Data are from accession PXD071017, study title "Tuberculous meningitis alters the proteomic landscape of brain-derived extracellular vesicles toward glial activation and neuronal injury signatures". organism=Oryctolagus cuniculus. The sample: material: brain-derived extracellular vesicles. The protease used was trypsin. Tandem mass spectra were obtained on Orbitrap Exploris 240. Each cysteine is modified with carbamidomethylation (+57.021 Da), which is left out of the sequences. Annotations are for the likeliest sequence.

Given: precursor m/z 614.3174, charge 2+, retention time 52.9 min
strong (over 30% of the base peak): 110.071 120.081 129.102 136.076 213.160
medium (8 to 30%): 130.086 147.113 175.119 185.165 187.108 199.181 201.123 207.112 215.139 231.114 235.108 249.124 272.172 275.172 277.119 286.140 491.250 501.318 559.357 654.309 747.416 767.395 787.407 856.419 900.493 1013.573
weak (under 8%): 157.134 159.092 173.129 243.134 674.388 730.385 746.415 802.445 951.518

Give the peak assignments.
147.11 is y1 +K, 275.17 is y3 +GA, 491.25 is y5 +SE, 654.31 is y6 +Y, 767.40 is y7 +L, 951.52 is y9 +AL, 277.12 is b2 +EF, 129.10 is y1-H2O, 130.09 is y1-NH3, 201.12 is y2-NH3, 249.12 is a2, 120.08 is F immonium, 136.08 is Y immonium

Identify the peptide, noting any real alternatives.
1) EFALLYSEGAK (prob. 99%)
Probably mixed in: LEVERDNLAQDLGTLR (3+, m/z 614.66): 175.12 is y1, 243.13 is b2, 559.36 is y5, 674.39 is y6, 802.45 is y7, 856.42 is b7